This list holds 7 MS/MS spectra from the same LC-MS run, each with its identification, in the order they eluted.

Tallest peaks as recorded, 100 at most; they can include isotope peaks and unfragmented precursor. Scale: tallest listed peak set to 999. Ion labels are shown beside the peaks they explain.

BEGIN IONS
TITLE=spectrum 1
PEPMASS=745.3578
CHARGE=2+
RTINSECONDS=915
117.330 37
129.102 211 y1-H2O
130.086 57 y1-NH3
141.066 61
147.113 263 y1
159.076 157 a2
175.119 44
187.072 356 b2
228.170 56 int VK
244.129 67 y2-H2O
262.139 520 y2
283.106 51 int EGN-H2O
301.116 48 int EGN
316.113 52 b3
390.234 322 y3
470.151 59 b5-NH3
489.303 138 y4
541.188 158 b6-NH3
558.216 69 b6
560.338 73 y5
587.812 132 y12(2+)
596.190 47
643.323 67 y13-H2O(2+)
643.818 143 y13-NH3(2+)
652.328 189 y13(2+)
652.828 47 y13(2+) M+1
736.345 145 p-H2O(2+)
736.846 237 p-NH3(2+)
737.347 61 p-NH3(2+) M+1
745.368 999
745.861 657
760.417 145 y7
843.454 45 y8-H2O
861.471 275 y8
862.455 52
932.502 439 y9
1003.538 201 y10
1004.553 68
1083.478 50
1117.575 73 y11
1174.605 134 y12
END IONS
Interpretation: GEEGNAATEAAVKDK (99%)
Chemical formula: C60H100N18O26; Mass error: -3.1 ppm

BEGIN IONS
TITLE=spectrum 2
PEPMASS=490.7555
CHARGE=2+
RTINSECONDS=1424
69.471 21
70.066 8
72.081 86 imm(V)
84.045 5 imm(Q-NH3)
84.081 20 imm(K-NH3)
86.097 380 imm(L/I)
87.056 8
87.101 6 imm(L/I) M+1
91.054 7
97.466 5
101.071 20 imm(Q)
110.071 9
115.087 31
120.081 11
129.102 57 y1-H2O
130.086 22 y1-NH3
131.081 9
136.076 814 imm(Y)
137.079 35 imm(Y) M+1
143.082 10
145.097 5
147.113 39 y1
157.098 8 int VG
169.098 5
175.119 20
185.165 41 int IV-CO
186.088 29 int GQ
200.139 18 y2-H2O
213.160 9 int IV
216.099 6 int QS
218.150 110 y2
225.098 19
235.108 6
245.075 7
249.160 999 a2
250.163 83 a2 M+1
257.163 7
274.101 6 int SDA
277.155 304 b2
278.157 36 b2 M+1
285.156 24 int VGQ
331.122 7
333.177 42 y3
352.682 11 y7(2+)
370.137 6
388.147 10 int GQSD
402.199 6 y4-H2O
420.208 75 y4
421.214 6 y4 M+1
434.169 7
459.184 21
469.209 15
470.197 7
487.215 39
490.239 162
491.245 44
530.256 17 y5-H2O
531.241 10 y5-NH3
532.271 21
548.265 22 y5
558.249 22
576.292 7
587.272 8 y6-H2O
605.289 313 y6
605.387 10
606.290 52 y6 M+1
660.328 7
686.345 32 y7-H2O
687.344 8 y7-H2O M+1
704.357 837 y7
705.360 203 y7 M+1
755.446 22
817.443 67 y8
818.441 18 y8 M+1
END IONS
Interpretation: YIVGQSDAK (99%)
Chemical formula: C43H69N11O15; Mass error: -1.0 ppm

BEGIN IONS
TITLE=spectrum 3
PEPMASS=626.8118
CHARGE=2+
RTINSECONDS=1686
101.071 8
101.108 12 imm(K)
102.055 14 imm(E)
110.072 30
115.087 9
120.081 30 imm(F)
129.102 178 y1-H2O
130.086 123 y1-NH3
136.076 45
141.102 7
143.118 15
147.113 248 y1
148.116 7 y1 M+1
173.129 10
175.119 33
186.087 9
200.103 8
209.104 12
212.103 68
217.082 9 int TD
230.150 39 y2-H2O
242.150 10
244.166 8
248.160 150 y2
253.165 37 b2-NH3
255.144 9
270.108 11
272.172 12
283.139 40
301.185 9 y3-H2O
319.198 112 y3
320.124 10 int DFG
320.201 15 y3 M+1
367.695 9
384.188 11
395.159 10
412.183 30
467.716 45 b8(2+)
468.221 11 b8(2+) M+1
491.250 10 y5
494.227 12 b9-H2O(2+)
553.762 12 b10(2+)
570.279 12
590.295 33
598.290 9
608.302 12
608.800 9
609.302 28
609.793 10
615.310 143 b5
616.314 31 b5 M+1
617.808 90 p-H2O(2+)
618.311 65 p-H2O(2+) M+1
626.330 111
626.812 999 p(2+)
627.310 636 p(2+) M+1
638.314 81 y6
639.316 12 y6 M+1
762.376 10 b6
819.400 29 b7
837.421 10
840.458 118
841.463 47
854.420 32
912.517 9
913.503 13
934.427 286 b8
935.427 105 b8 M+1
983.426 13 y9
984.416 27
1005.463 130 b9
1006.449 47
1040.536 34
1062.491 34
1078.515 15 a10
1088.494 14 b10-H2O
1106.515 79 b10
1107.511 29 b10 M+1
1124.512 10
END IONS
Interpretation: LRETDFGDATK (99%)
Chemical formula: C53H85N15O20; Mass error: -0.4 ppm

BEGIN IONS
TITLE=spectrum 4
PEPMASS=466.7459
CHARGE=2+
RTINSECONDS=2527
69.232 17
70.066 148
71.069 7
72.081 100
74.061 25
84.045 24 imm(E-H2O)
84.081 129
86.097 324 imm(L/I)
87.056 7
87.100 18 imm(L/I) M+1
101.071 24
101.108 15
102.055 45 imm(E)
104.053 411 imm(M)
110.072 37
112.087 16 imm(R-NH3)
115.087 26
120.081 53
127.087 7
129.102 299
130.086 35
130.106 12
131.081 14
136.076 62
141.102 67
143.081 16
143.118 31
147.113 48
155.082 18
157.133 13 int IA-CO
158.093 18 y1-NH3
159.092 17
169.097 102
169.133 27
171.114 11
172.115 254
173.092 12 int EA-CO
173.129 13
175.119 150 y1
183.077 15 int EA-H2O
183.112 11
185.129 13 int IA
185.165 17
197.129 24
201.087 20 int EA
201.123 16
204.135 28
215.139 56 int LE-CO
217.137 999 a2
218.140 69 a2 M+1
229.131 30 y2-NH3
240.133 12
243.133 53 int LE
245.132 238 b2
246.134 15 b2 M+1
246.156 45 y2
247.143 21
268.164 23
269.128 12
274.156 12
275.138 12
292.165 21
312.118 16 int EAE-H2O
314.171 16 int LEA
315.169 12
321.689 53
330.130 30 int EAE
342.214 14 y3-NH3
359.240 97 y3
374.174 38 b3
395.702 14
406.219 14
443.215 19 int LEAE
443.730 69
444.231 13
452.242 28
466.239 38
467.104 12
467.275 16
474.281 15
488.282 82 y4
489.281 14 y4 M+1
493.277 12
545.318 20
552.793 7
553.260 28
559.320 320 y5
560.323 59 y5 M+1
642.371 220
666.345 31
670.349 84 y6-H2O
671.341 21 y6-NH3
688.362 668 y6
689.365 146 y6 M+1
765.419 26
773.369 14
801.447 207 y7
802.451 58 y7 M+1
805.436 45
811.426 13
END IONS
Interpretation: MLEAEIAR (99%)
Chemical formula: C39H69N11O13S; Mass error: -2.6 ppm

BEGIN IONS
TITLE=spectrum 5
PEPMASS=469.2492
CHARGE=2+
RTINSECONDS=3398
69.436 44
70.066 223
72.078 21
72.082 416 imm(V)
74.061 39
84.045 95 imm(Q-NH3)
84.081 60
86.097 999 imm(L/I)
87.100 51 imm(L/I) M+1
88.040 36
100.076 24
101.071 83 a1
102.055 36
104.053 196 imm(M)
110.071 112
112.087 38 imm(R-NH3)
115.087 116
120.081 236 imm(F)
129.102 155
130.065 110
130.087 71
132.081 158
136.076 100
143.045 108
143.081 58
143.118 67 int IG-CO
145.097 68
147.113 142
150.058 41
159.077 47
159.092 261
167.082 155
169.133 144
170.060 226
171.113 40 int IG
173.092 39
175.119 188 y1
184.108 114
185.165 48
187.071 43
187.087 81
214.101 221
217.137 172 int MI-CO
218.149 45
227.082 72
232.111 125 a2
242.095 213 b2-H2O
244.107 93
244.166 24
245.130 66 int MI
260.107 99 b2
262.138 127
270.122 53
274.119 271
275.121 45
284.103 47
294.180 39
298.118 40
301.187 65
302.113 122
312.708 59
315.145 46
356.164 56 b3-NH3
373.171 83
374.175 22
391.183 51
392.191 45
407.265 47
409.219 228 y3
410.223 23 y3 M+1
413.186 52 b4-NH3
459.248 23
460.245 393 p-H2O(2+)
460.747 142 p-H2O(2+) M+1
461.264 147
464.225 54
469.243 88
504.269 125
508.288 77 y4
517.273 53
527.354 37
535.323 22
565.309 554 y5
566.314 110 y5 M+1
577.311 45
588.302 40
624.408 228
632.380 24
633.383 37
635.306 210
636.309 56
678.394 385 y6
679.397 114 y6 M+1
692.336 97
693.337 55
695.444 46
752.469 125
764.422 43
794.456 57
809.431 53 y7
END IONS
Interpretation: QMIGVFSR (99%)
Chemical formula: C41H68N12O11S; Mass error: -1.4 ppm

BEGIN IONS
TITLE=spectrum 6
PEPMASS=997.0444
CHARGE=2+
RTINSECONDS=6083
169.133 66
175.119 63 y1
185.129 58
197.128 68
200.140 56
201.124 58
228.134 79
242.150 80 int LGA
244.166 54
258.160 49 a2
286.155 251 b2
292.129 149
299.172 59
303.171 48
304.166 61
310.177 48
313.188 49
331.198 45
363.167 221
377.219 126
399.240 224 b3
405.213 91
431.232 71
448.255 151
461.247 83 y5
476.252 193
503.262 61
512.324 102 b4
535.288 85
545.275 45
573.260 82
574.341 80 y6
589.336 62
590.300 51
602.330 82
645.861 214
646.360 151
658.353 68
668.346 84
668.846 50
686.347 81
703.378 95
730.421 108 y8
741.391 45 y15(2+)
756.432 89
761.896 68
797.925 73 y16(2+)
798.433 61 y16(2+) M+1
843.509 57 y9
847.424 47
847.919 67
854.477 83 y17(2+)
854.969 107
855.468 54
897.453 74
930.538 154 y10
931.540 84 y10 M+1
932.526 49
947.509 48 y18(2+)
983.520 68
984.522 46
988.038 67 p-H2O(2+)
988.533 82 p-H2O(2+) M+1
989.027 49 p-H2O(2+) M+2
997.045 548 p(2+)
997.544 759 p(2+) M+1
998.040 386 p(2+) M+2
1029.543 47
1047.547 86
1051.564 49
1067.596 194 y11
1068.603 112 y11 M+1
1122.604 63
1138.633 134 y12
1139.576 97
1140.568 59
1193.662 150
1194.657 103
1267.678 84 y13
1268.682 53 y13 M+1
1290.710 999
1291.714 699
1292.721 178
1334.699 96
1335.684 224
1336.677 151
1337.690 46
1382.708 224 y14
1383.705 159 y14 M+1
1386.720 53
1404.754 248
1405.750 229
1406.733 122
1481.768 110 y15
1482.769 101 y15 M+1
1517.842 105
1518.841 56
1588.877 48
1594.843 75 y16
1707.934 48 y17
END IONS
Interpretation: VWLLVDEAHSLGVLGATGR (99%)
Chemical formula: C90H145N25O26; Mass error: -2.5 ppm

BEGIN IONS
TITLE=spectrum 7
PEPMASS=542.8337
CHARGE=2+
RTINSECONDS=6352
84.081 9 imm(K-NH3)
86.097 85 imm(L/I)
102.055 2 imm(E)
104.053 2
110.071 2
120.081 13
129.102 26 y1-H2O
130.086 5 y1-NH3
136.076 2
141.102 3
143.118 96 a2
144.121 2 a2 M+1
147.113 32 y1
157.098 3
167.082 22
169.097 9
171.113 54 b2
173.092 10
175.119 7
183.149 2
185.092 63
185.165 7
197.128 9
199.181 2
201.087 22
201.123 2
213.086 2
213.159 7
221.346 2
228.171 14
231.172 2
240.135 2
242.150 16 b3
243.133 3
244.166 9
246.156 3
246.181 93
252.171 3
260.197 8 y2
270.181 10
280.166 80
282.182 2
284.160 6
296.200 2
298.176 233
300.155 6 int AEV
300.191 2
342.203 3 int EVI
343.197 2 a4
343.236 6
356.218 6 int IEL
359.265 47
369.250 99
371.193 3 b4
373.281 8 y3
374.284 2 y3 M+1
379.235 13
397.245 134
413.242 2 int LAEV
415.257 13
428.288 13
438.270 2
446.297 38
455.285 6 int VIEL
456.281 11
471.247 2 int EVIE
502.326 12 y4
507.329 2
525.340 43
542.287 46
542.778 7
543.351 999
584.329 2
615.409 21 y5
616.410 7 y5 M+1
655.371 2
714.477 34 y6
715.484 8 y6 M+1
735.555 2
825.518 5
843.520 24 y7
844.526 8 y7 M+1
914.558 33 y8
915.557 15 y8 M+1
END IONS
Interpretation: GLAEVIELLK (99%)
Chemical formula: C50H89N11O15; Mass error: -1.0 ppm

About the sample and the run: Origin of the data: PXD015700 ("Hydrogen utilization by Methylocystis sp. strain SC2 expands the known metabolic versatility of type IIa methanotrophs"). The biological source of the sample is Methylocystis hydrogenophila. Sample conditions: strain: SC2; material: cells. Protease used: trypsin. The experiment used Q Exactive as its mass spectrometer.